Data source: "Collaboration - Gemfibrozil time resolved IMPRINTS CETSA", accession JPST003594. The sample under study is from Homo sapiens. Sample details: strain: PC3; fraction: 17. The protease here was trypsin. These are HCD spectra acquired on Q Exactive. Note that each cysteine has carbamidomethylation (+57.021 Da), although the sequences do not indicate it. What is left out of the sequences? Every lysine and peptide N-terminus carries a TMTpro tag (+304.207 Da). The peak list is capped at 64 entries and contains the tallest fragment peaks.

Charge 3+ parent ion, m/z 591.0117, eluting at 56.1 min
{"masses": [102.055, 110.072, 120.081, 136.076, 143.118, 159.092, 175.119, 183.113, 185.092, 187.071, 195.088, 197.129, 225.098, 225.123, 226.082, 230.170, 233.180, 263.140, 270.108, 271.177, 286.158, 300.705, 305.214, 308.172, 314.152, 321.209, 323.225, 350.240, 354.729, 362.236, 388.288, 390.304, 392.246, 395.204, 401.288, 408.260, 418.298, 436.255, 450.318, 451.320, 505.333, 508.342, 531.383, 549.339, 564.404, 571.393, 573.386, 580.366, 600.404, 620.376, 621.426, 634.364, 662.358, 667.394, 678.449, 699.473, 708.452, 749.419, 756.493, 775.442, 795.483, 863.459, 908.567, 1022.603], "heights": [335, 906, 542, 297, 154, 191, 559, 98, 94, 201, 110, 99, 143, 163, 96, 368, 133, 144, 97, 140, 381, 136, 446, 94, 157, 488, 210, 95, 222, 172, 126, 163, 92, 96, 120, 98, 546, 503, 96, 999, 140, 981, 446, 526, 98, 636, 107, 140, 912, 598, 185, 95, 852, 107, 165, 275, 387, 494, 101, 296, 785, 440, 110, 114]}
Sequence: MLAENISHGLLLR (0.99)
Molecular formula: C72[13C]7H136N20[15N]2O21S | Calculated mass: 1770.0147 Da | Precursor mass error: -0.8 ppm | Share of listed intensity explained: 40% | Bond coverage: 10 of 12 | Protein match: AMP deaminase 2 (AMPD2, Q01433) | Residues: 648-660 | Organism: Homo sapiens | Peptide ends: one end was not made by the enzyme | Residues whose order the peaks leave open: G9-L10
Peak assignments: imm. H = 110.072 | y7 = 795.483 | y5 = 571.393 | b3 = 620.376 | y1 = 175.119 | b2 = 549.339 | b1 = 436.255 | b4 = 749.419 | whole tag = 305.214 | b5 = 863.459 | y6 = 708.452 | imm. E = 102.055 | y6(2+) = 354.729 | y2-NH3 = 271.177 | y3 = 401.288 | y9 = 1022.603 | y8 = 908.567 | a1 = 408.260 | int. ISHG = 395.204 | int. HGL = 308.172